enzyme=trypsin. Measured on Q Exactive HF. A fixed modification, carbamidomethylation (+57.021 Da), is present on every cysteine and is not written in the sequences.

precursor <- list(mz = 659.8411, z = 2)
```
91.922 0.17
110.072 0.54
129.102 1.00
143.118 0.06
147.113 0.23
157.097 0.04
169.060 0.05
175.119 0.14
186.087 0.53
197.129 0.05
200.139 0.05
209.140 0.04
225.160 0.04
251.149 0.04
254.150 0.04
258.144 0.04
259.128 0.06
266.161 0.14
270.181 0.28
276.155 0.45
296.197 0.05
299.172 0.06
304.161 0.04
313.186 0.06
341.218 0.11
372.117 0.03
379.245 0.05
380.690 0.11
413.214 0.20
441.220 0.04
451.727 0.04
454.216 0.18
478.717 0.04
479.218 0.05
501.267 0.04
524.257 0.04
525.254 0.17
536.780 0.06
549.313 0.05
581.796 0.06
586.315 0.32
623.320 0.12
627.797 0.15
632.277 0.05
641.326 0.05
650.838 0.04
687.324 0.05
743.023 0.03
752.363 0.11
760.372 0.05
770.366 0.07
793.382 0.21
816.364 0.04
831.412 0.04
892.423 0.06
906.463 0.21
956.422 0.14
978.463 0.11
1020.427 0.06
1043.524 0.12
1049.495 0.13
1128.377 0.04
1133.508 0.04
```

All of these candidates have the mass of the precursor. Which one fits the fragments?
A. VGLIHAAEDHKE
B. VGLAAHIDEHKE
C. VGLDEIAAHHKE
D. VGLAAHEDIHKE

Chosen: D (VGLAAHEDIHKE). How many b and y ions does each candidate match? 10 for A, 15 for B, 10 for C and 17 for D.

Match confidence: high
Explained peaks: 110.072 -> imm(H) | 129.102 -> a2 | 157.097 -> b2 | 251.149 -> int(IH) | 258.144 -> y2-H2O | 259.128 -> y2-NH3 | 266.161 -> int(HK) | 270.181 -> b3 | 276.155 -> y2 | 313.186 -> int(GLAA) | 341.218 -> b4 | 379.245 -> int(IHK) | 413.214 -> y3 | 454.216 -> y7 2+ | 525.254 -> y9 2+ | 549.313 -> b6 | 581.796 -> y10 2+ | 586.315 -> b11 2+ | 623.320 -> y5-H2O | 641.326 -> y5 | 650.838 -> precursor-H2O 2+ | 752.363 -> y6-H2O | 770.366 -> y6 | 793.382 -> b8 | 906.463 -> b9 | 978.463 -> y8 | 1043.524 -> b10 | 1049.495 -> y9